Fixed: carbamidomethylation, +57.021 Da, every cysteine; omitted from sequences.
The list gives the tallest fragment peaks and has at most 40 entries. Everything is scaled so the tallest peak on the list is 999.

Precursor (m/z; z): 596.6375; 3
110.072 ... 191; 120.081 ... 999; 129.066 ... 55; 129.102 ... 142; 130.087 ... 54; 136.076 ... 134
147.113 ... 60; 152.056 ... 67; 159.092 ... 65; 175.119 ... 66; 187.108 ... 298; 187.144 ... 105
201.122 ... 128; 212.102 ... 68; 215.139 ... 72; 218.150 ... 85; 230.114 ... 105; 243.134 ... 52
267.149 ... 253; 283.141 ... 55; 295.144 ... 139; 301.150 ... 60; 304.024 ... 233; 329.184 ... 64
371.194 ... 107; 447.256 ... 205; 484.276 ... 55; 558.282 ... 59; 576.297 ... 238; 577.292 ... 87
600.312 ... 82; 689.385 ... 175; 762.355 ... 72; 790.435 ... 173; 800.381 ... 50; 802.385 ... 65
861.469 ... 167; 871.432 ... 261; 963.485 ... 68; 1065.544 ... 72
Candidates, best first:
#1 FFAGATQGFATLETQAK | very strong
PTMs: none
Molecular formula: C82H122N20O25
Calculated monoisotopic mass: 1786.8890 Da
Mass error: +0.9 ppm
Matched intensity: 67%
Cleavages seen: 9 of 16
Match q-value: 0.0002
From protein: MotA/TolQ/ExbB proton channel domain-containing protein (HCBAA847_1200, A0AAI8MNA7)
Peak identities:
- 147.113: y1
- 218.150: y2
- 447.256: y4
- 576.297: y5
- 689.385: y6
- 790.435: y7
- 861.469: y8
- 1065.544: y10
- 295.144: b2
- 129.102: y1-H2O
- 130.087: y1-NH3
- 201.122: y2-NH3
- 329.184: y3-NH3
- 558.282: y5-H2O
- 762.355: b8-H2O
- 267.149: a2
- 129.066: internal-AG
- 187.144: internal-TL-CO
- 212.102: internal-TQ-H2O
- 215.139: internal-TL
- 230.114: internal-TQ
- 243.134: internal-LE
- 283.141: internal-ATQ-H2O
- 301.150: internal-ATQ
- 120.081: imm F

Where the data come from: The biological material was derived from Helicobacter cinaedi CCUG 18818 = ATCC BAA-847. Recorded for this sample: strain: ATCC BAA-847. Cleaved with trypsin. Which instrument? Q Exactive HF.